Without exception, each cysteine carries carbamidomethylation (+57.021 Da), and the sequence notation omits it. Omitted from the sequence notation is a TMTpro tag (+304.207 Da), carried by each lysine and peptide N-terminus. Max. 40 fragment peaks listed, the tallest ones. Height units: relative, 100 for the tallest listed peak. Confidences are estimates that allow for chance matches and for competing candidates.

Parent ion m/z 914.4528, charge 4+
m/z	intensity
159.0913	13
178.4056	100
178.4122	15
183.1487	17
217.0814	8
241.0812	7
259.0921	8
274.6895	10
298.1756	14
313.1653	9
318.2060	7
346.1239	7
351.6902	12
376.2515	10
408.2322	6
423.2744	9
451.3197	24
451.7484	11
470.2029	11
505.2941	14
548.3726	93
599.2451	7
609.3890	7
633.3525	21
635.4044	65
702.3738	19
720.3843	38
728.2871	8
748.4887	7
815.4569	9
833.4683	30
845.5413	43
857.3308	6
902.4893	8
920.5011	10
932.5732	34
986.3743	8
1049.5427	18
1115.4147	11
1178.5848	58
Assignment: AEQSISEEPGWEEEEEELM(+15.99)GISPISPK [99%]
Error: +0.8 ppm | Bonds covered: 14 of 26 | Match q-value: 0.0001
Peak annotations:
159.0913	13	imm. W
178.4056	100	?
178.4122	15	?
183.1487	17	?
217.0814	8	int(SE)
241.0812	7	int(EE-H2O)
259.0921	8	int(EE)
274.6895	10	y2++
298.1756	14	int(ISP)
313.1653	9	?
318.2060	7	y3++
346.1239	7	int(SEE)
351.6902	12	?
376.2515	10	b1+
408.2322	6	?
423.2744	9	y5++
451.3197	24	y1+
451.7484	11	?
470.2029	11	int(EPGW)
505.2941	14	b2+
548.3726	93	y2+
599.2451	7	int(PGWEE)
609.3890	7	?
633.3525	21	b3+
635.4044	65	y3+
702.3738	19	b4-H2O+
720.3843	38	b4+
728.2871	8	int(PGWEEE)
748.4887	7	y4+
815.4569	9	b5-H2O+
833.4683	30	b5+
845.5413	43	y5+
857.3308	6	?
902.4893	8	b6-H2O+
920.5011	10	b6+
932.5732	34	y6+
986.3743	8	?
1049.5427	18	b7+
1115.4147	11	?
1178.5848	58	b8+

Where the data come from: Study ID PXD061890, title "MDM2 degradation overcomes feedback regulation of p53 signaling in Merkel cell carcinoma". Taxon: Homo sapiens. The digesting enzyme was trypsin. How were the spectra acquired? On Orbitrap Fusion Lumos, using HCD.